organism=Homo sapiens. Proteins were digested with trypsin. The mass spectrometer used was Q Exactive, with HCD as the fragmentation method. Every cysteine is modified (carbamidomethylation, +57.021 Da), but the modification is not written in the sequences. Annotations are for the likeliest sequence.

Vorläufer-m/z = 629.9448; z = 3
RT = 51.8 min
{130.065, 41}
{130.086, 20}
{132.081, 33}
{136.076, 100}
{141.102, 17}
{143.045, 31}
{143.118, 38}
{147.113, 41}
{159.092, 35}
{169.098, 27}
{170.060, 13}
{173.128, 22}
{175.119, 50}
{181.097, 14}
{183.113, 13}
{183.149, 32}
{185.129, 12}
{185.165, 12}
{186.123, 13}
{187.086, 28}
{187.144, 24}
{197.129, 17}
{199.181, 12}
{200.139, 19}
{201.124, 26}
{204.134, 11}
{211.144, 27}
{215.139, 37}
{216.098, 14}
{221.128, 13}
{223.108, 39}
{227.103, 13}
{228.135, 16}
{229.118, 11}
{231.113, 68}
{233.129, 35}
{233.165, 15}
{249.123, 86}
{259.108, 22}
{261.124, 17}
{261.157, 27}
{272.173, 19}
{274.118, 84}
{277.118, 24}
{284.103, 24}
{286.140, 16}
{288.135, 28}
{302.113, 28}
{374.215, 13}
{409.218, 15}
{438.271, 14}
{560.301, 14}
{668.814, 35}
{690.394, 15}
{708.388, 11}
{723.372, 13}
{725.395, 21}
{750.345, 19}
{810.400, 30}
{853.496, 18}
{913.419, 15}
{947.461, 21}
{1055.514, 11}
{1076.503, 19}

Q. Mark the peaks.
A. 130.086 = y1-NH3, 136.076 = imm(Y), 147.113 = y1, 159.092 = imm(W), 186.123 = y2-H2O, 187.086 = y4-NH3++, 204.134 = y2, 261.157 = y3, 274.118 = a2, 284.103 = b2-H2O, 302.113 = b2, 560.301 = y6, 668.814 = y12++, 723.372 = y7, 750.345 = y13++, 810.400 = y8, 947.461 = y9, 1076.503 = y10

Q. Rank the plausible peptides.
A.
1. DWSYPYEHSYGLEGGK, 99%

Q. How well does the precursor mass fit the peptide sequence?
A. A theoretical m/z of 629.9443 puts the error at +0.8 ppm.

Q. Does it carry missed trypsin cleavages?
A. None were missed.